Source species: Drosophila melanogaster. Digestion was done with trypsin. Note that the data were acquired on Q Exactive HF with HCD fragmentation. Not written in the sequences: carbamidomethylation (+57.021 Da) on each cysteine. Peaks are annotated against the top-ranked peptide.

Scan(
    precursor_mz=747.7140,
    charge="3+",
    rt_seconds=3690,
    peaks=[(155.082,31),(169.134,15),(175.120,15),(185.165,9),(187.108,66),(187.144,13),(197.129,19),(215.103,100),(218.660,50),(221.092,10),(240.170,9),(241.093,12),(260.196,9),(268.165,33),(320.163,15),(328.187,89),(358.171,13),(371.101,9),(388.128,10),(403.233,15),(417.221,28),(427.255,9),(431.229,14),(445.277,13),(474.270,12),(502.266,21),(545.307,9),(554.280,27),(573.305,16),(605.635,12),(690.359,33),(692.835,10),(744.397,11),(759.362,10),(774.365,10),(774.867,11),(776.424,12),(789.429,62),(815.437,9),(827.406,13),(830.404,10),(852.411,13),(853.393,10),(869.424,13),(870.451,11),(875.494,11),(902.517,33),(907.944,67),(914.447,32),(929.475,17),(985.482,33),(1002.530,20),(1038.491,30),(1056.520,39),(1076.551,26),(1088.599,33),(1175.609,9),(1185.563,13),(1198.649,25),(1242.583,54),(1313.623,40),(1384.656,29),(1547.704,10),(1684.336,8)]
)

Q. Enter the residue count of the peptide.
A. Peptide length = 23 residues.

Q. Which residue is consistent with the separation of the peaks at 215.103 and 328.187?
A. Difference 113.084, in line with leucine or isoleucine (L/I) (residue mass 113.084).

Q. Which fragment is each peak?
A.
mz,ion
175.12,y1
417.22,y4
554.28,y5
827.41,y8
914.45,y9
985.48,y10
1056.52,y11
1185.56,y12
1242.58,y13
1313.62,y14
1384.66,y15
692.84,y15++
774.37,y16++
907.94,y19++
215.10,b2
328.19,b3
427.26,b4
187.11,a2
155.08,internal PG
169.13,internal VP-CO
197.13,internal VP
268.17,internal PGL
431.23,internal PGLY
502.27,internal PGLYA
573.31,internal PGLYAA
774.87,y16++ 13C

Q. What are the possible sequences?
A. DVIVPGLYAAGEAASSSVHGANR (confidence 99%)

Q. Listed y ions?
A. y1, y4, y5, y8, y9, y10, y11, y12, y13, y14, y15, y16 and y19.